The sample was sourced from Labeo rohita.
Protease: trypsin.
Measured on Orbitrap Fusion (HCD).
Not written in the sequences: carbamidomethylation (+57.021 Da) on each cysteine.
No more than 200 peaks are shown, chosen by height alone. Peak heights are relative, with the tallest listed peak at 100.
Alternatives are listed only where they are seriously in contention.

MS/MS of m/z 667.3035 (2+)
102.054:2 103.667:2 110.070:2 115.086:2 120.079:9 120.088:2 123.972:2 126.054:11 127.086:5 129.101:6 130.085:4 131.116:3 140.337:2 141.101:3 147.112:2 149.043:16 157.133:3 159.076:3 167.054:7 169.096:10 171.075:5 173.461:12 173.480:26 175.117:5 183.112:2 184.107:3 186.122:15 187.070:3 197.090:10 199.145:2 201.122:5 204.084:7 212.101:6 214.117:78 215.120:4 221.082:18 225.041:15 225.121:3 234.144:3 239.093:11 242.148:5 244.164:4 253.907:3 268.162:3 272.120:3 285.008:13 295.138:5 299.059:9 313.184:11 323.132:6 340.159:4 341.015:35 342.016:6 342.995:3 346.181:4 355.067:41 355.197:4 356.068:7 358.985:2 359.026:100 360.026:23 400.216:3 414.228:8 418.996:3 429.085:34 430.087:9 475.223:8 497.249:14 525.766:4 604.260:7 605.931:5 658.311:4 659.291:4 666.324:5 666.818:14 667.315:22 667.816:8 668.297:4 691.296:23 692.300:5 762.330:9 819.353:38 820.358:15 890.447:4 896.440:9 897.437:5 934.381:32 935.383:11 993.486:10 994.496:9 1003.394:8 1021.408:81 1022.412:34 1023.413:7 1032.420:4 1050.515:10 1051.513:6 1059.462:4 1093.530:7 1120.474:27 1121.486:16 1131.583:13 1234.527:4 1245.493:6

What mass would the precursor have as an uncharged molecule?
1332.592 Da, found by subtracting 1.00728 from the m/z and multiplying the difference by 2.

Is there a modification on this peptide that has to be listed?
No, nothing to report.

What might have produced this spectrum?
1) VNVSDGASEENGR (confidence 99%)

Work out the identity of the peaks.
imm. E (102.054), y1 (175.117), a2 (186.122), b2-NH3 (197.090), b2 (214.117), b2 13C (215.120), b3 (313.184), y3 (346.181), b4 (400.216), y4 (475.223), y5 (604.260), y6 (691.296), y6 13C (692.300), y7 (762.330), y8 (819.353), y8 13C (820.358), y9 (934.381), y9 13C (935.383), y10-H2O (1003.394), y10 (1021.408), y10 13C (1022.412), y10 13C2 (1023.413), y11 (1120.474), y11 13C (1121.486), y12 (1234.527)